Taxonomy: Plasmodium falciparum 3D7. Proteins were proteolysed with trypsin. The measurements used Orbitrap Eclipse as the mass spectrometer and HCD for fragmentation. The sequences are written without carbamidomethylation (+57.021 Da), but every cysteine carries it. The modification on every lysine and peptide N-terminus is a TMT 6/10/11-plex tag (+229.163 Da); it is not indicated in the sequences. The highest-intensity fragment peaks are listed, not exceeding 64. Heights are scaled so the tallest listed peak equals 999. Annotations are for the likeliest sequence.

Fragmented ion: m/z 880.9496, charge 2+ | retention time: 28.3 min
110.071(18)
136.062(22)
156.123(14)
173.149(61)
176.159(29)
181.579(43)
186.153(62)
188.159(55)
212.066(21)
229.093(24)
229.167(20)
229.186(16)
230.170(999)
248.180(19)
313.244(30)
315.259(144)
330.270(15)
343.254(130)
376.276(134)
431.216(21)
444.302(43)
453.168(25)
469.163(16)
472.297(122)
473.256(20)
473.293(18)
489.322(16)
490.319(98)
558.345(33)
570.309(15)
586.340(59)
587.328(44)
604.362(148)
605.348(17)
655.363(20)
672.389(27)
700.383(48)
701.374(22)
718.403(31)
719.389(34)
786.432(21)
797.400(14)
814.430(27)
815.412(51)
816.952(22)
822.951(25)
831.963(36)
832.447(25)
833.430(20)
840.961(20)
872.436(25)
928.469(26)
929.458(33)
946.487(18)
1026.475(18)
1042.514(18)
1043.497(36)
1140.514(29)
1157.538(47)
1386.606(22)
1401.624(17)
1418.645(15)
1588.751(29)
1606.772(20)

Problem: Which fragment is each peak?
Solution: cleaved tag (230.170), y3 (604.362), y1 (376.276), y2 (490.319), b3 (586.340), b5 (815.412), b4 (700.383), b8 (1157.538), b7 (1043.497), b6 (929.458), a3 (558.345), y4 (718.403), b8-NH3 (1140.514), a4 (672.389), precursor-NH3²⁺ (872.436), y5 (832.447), y4-NH3 (701.374), b2 (473.256), y6 (946.487), b7-NH3 (1026.475), y2-NH3 (473.293), b5-H2O (797.400)

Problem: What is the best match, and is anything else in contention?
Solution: ENINDNNNNNK (confidence 99%)

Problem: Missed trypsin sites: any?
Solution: The peptide contains none.

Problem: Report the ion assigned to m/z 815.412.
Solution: That's b5 at m/z 815.412, in other words the first 5 residues (ENIND), charge 1+.

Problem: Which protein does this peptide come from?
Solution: glutamine--tRNA ligase (PF3D7_1331700, Q8IE10), residues 97 to 107.

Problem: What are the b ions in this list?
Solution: b2, b3, b4, b5, b6, b7 and b8.